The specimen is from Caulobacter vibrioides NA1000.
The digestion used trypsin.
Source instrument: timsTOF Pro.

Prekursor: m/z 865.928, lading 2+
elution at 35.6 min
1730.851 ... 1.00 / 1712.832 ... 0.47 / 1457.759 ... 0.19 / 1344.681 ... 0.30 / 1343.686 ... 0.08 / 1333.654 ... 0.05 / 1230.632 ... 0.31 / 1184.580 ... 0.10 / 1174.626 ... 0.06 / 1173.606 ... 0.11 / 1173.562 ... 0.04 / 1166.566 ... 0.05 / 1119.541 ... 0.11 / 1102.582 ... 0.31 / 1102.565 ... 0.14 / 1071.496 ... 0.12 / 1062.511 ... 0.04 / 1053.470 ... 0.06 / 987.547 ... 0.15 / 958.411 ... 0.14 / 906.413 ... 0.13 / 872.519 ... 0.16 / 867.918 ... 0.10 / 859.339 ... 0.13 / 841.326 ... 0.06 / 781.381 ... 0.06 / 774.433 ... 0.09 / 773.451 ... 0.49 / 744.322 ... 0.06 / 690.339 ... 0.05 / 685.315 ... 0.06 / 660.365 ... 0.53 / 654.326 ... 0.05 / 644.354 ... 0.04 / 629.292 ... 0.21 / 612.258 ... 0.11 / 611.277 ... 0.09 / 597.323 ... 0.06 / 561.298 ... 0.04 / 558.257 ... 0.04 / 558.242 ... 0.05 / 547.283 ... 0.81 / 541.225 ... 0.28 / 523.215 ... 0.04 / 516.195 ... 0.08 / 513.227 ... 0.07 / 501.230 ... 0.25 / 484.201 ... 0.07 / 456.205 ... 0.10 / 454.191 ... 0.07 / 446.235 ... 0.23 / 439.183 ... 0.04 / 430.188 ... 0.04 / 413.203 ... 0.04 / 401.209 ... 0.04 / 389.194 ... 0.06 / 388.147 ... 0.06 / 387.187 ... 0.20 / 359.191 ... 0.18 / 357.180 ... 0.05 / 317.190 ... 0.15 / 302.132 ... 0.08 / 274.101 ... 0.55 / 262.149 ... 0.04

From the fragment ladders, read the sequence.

The precursor ion at m/z 865.928 carries charge 2+, so its neutral mass is 1729.841 Da.

y series, read from the C-terminus, beginning at water plus a proton (19.018):
y? 317.190: +298.172 = a stretch that the mass alone does not identify
y? 446.235: +129.045 = E
y? 547.283: +101.048 = T
y? 660.365: +113.082 = L/I
y? 773.451: +113.086 = L/I
y? 872.519: +99.068 = V
y? 987.547: +115.028 = D
y? 1102.582: +115.035 = D
y? 1173.606: +71.024 = A
y? 1230.632: +57.026 = G
y? 1344.681: +114.049 = N
y? 1457.759: +113.078 = L/I
From the last y ion up to MH+: 273.09 = a stretch that the mass alone does not identify

b series, read from the N-terminus, beginning at a proton (1.007):
b? 274.101: +273.094 = perhaps S + W (order unknown)
b? 387.187: +113.086 = L/I
b? 501.230: +114.043 = N
b? 558.257: +57.027 = G
b? 629.292: +71.035 = A
b? 744.322: +115.030 = D
b? 859.339: +115.017 = D
b? 958.411: +99.072 = V
b? 1071.496: +113.085 = L/I
b? 1184.580: +113.084 = L/I

Together the steps give {273.094}LNGADDVLLTE{298.172}, with each open stretch written as its mass. Any L could be I.

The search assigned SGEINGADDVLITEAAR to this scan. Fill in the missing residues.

273.094 = SGE (calculated 273.096)
298.172 = AAR (calculated 298.175)
Total: 1729.848 Da calculated, 1729.841 Da from the precursor.

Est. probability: 99%
Peak labels: 274.101 is b3; 317.190 is y3; 357.180 is internal EIN; 359.191 is a4; 387.187 is b4; 446.235 is y4; 484.201 is b5-NH3; 501.230 is b5; 541.225 is b6-NH3; 547.283 is y5; 558.257 is b6; 611.277 is b7-H2O; 612.258 is b7-NH3; 629.292 is b7; 660.365 is y6; 744.322 is b8; 773.451 is y7; 841.326 is b9-H2O; 859.339 is b9; 872.519 is y8; 958.411 is b10; 987.547 is y9; 1071.496 is b11; 1102.582 is y10; 1166.566 is b12-H2O; 1173.606 is y11; 1184.580 is b12; 1230.632 is y12; 1344.681 is y13; 1457.759 is y14; 1730.851 is p